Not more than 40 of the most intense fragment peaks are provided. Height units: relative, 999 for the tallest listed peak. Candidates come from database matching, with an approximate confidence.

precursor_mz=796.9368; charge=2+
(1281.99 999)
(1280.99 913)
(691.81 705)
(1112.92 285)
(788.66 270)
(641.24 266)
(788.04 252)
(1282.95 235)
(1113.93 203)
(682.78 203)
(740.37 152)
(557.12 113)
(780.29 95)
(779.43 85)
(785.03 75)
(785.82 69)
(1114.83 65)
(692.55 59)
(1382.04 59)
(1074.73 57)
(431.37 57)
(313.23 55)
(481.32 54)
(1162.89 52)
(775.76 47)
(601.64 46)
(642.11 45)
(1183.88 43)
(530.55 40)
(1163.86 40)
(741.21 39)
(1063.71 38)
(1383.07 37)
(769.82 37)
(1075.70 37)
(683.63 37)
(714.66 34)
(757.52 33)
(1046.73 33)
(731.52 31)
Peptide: NPTPAPTEALAVLNGK, probability 0.99
Bond coverage: 9 of 15
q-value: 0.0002
Precursor neutral mass: 1591.859 Da
Ions assigned:
  313.23 b3
  431.37 y4
  481.32 b5
  530.55 y5
  557.12 y11^2
  601.64 y6
  641.24 y13^2
  682.78 y14-H2O^2
  691.81 y14^2
  714.66 y7
  740.37 y15^2
  788.04 precursor-H2O^2
  1046.73 b11-NH3
  1063.71 b11
  1112.92 y11
  1113.93 y11 13C
  1162.89 b12
  1163.86 b12 13C
  1183.88 y12
  1280.99 y13
  1382.04 y14
  1383.07 y14 13C

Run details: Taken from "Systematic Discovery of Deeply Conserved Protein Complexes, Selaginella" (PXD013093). In terms of species, the sample is from Selaginella moellendorffii. Sample conditions: run type: fraction series; material: green tissue; extract: native protein extract, size exclusion chromatography; fraction: SEC fraction 12. Protein digestion was performed with trypsin. Spectra from Orbitrap Fusion Lumos. MS2 resolution: low (0.5 m/z tolerance).